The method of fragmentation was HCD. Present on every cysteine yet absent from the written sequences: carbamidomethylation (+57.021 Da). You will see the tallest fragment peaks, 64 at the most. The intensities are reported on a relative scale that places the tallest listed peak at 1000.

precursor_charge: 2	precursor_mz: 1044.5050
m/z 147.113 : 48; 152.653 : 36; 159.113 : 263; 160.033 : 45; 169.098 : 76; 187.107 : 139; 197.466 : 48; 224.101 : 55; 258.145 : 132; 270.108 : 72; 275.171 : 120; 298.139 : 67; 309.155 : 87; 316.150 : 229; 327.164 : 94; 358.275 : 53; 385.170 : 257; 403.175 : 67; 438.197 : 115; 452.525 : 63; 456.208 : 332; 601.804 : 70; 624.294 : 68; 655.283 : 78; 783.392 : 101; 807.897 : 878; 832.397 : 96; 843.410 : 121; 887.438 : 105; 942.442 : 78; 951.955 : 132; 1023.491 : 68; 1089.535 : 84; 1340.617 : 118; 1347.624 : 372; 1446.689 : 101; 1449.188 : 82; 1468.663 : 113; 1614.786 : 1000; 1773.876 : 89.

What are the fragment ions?
y1+ +K = 147.11, y2+ +Q = 275.17, y7+ = 832.40, y9+ +EK = 1089.54, y11+ +EE = 1347.62, y12+ +V = 1446.69, y14+ +PA = 1614.79, y14++ = 807.90, y15++ +A = 843.41, b2+ +SV = 187.11, b3+ +E = 316.15, b4+ +S = 403.18, y2-NH3+ = 258.15, y17-H2O++ = 942.44, b2-H2O+ = 169.10, b3-H2O+ = 298.14, b4-H2O+ = 385.17, b5-H2O+ = 456.21, b7-H2O+ = 624.29, a2+ = 159.11, int. SAPA = 327.16

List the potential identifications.
SVESAPAVEEEKGEELEQK 0.99

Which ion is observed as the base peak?
m/z 1614.786 is identified as y14+, representing the last 14 residues (PAVEEEKGEELEQK), charge 1+.

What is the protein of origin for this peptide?
TP53-binding protein 1 (TP53BP1, Q12888), residues 124 to 142.